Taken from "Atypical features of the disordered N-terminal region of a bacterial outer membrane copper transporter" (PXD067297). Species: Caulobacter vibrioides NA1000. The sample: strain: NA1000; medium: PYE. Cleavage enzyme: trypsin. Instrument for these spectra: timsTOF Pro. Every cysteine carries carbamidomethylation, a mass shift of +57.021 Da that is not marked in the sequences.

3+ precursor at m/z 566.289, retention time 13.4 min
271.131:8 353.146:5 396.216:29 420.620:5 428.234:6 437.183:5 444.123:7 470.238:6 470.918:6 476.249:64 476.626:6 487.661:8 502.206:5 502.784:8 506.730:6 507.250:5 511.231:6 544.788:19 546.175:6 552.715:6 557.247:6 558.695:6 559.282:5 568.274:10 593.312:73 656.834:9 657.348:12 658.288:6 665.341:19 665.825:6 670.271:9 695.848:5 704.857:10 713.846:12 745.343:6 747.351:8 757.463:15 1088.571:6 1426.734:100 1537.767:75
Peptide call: (ac)-VEPGSPSEDKTQKPR
Estimated confidence: 90%
Close rivals: none found
Modified residues: acetylation on the N-terminus
Calculated monoisotopic mass: 1695.8428 Da
Backbone bonds with an ion: 5 of 14
Protein match: histidine kinase (cenK, A0A0H3C509)
Protein's organism: Caulobacter vibrioides
Neutral mass: 1695.845 Da
Fragment annotation: 271.131 = b2 | 428.234 = y7-NH3²⁺ | 476.249 = y13³⁺ | 544.788 = y9²⁺ | 593.312 = y10²⁺ | 656.834 = y12-NH3²⁺ | 665.341 = y12²⁺ | 704.857 = y13-H2O²⁺ | 757.463 = y6 | 1088.571 = y9 | 1426.734 = y13 | 1537.767 = y14-H2O